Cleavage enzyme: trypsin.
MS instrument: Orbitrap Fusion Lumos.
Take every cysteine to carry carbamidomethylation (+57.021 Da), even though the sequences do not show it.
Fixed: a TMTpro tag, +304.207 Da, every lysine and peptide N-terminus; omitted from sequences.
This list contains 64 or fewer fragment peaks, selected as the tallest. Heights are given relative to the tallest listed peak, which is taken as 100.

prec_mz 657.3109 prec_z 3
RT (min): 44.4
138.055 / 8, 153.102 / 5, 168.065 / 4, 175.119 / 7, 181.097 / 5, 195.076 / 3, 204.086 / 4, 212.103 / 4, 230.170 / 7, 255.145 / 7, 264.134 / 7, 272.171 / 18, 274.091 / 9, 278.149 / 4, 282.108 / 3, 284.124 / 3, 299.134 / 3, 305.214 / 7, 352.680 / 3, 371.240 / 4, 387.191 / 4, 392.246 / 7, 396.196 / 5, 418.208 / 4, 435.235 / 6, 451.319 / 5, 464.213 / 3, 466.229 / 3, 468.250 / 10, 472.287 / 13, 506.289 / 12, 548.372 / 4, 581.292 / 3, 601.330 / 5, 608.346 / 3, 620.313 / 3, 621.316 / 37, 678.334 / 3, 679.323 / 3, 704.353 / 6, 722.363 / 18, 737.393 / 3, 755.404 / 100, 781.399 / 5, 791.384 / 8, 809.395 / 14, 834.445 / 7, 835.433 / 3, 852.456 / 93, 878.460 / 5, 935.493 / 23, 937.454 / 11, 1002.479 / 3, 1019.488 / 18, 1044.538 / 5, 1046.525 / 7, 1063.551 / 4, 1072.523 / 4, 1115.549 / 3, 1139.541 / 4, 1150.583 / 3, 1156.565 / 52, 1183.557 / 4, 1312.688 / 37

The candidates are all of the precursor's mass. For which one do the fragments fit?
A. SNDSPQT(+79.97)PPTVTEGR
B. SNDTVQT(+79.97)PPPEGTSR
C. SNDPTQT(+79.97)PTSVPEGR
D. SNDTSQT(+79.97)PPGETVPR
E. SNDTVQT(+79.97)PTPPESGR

Answer: D
b and y ions that find a matching peak: 5 for A, 5 for B, 5 for C, 13 for D and 5 for E.

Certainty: very strong, 99%
Assigned peaks:
* 175.119 = y1
* 255.145 = y2-NH3
* 272.171 = y2
* 284.124 = int PGE
* 305.214 = intact tag
* 371.240 = y3
* 392.246 = b1
* 468.250 = y9-H3PO4 2+
* 472.287 = y4
* 506.289 = b2
* 581.292 = int PPGETV
* 601.330 = y5
* 621.316 = b3
* 704.353 = b4-H2O
* 722.363 = b4
* 737.393 = y7-H2O
* 755.404 = y7
* 781.399 = a5
* 791.384 = b5-H2O
* 809.395 = b5
* 834.445 = y8-H2O
* 835.433 = y8-NH3
* 852.456 = y8
* 935.493 = y9-H3PO4
* 937.454 = b6
* 1063.551 = y10-H3PO4
* 1150.583 = y11-H3PO4